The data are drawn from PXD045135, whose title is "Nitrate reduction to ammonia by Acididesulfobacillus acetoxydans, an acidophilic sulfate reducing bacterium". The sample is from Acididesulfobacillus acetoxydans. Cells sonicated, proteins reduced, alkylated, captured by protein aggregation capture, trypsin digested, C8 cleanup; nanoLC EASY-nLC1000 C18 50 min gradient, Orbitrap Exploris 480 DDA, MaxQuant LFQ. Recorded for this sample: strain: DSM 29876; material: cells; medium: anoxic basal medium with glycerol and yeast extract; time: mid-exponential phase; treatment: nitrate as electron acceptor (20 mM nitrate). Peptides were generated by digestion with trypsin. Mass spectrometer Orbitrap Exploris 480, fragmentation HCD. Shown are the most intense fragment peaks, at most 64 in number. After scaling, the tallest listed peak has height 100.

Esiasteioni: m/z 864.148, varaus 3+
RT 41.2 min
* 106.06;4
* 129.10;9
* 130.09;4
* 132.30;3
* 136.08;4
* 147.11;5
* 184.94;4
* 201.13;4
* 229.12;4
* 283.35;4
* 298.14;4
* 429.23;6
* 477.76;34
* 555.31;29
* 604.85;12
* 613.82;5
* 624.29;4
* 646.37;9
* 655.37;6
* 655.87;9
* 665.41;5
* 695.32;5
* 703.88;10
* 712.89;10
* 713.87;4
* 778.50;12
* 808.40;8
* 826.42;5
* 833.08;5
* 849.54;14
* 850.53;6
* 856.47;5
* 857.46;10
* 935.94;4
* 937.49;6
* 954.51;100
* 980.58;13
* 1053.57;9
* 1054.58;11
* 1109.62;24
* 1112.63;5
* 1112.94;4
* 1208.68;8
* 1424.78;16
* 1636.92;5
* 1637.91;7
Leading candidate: VVNRPVIAMEVTDIVPPWNEAIK
How sure: 99%
PTMs: none
Calculated monoisotopic mass: 2589.3989 Da
Explained intensity: 82%
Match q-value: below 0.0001
Organism: Acididesulfobacillus acetoxydans
Neutral mass: 2589.422 Da
Fragment ions:
* 106.06;4 "unknown"
* 129.10;9 "y1-H2O"
* 130.09;4 "y1-NH3"
* 132.30;3 "unknown"
* 136.08;4 "unknown"
* 147.11;5 "y1"
* 184.94;4 "unknown"
* 201.13;4 "VT internal"
* 229.12;4 "EV internal"
* 283.35;4 "unknown"
* 298.14;4 "unknown"
* 429.23;6 "y7^2"
* 477.76;34 "y8^2"
* 555.31;29 "b10^2"
* 604.85;12 "b11^2"
* 613.82;5 "unknown"
* 624.29;4 "unknown"
* 646.37;9 "b12-H2O^2"
* 655.37;6 "b12^2"
* 655.87;9 "unknown"
* 665.41;5 "b6"
* 695.32;5 "PPWNEA internal"
* 703.88;10 "b13-H2O^2"
* 712.89;10 "b13^2"
* 713.87;4 "unknown"
* 778.50;12 "b7"
* 808.40;8 "unknown"
* 826.42;5 "unknown"
* 833.08;5 "unknown"
* 849.54;14 "b8"
* 850.53;6 "unknown"
* 856.47;5 "unknown"
* 857.46;10 "y7"
* 935.94;4 "unknown"
* 937.49;6 "y8-NH3"
* 954.51;100 "y8"
* 980.58;13 "b9"
* 1053.57;9 "y9"
* 1054.58;11 "y9 iso1"
* 1109.62;24 "b10"
* 1112.63;5 "unknown"
* 1112.94;4 "unknown"
* 1208.68;8 "b11"
* 1424.78;16 "b13"
* 1636.92;5 "b15"
* 1637.91;7 "b15 iso1"